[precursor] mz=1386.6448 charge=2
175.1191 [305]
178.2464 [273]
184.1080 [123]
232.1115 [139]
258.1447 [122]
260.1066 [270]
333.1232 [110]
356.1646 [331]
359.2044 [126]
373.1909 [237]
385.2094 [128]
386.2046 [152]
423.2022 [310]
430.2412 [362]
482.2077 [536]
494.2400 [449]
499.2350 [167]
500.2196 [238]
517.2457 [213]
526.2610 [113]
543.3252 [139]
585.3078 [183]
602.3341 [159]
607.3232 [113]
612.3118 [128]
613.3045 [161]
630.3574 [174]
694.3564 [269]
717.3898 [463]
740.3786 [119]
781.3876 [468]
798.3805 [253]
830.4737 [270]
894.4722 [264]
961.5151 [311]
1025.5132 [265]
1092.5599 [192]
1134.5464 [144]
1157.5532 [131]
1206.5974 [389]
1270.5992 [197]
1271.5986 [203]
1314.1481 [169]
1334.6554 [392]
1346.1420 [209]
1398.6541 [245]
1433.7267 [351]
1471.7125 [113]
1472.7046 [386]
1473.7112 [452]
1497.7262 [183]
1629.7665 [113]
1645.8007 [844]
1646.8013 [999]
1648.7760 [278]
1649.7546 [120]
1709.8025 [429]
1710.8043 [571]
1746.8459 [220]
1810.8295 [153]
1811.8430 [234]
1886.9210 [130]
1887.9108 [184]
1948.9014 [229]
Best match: QMLSGIQGM[+15.9949]TPDVQNMMLSSIATM[+15.9949]R
Chance of being right: 0.50
Runners-up: QMLSGIQGM[+15.9949]TPDVQNMMLSSLATM[+15.9949]R, 0.50
Neutral mass: 2771.275 Da
Fragment assignments for the first candidate:
175.1191 → y1
423.2022 → y3
494.2400 → y4
607.3232 → y5
694.3564 → y6
781.3876 → y7
894.4722 → y8
1025.5132 → y9
1270.5992 → y11
1398.6541 → y12
1497.7262 → y13
1709.8025 → y15
260.1066 → b2
373.1909 → b3
517.2457 → b5
359.2044 → y3-CH4SO
430.2412 → y4-CH4SO
543.3252 → y5-CH4SO
630.3574 → y6-CH4SO
717.3898 → y7-CH4SO
830.4737 → y8-CH4SO
961.5151 → y9-CH4SO
1092.5599 → y10-CH4SO
1206.5974 → y11-CH4SO
1334.6554 → y12-CH4SO
1433.7267 → y13-CH4SO
1645.8007 → y15-CH4SO
1746.8459 → y16-CH4SO
356.1646 → b3-NH3
499.2350 → b5-H2O
500.2196 → b5-NH3
612.3118 → b6-H2O
613.3045 → b6-NH3
740.3786 → b7-H2O
798.3805 → b8-NH3
232.1115 → a2
258.1447 → internal LSG
333.1232 → internal QGM[+15.9949]
386.2046 → internal SGIQ
1271.5986 → y11 13C
1646.8013 → y15-CH4SO 13C
1710.8043 → y15 13C

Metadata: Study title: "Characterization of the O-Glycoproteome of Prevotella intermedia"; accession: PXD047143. Organism: Prevotella intermedia ATCC 25611 = DSM 20706. Sample details: strain: ATCC 25611. For digestion, trypsin was used. The instrument used was Orbitrap Fusion Lumos.